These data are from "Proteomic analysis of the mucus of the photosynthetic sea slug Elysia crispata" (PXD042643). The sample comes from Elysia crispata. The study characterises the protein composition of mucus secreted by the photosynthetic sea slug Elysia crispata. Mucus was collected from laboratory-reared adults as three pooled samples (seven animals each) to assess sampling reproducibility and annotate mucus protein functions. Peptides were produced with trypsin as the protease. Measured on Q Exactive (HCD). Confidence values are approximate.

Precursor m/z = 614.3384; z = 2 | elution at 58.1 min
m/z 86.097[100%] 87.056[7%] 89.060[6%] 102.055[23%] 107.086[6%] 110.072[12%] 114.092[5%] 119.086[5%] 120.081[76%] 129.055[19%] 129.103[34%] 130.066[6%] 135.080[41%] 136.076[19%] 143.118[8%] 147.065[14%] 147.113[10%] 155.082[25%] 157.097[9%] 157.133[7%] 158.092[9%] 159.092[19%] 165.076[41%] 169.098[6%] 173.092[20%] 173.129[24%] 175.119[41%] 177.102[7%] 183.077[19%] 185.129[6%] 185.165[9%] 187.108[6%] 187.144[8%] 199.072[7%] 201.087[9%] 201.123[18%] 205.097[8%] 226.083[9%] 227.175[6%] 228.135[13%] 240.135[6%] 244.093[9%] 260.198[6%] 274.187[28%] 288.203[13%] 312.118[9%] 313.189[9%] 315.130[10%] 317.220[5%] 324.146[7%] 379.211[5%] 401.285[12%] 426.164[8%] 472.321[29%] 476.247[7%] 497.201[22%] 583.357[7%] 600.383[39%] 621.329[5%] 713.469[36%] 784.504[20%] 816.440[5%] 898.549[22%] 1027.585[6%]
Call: EAENALQALLR 0.99
Theoretical neutral mass: 1226.6619 Da | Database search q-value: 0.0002 | Neutral mass: 1226.662 Da | Order taken from the database: E1-A2
Interpreted peaks:
- y1, 175.119
- y2, 288.203
- y3, 401.285
- y4, 472.321
- y5, 600.383
- y6, 713.469
- y7, 784.504
- y8, 898.549
- y9, 1027.585
- b2, 201.087
- y1-NH3, 158.092
- y5-NH3, 583.357
- b2-H2O, 183.077
- b3-H2O, 312.118
- b4-H2O, 426.164
- b5-H2O, 497.201
- a1, 102.055
- a2, 173.092
- int AL-CO, 157.133
- int AL, 185.129
- int EN-H2O, 226.083
- int LL, 227.175
- int EN, 244.093
- int ALQ, 313.189
- int AEN, 315.130
- Imm-L/I, 86.097
- Imm-N, 87.056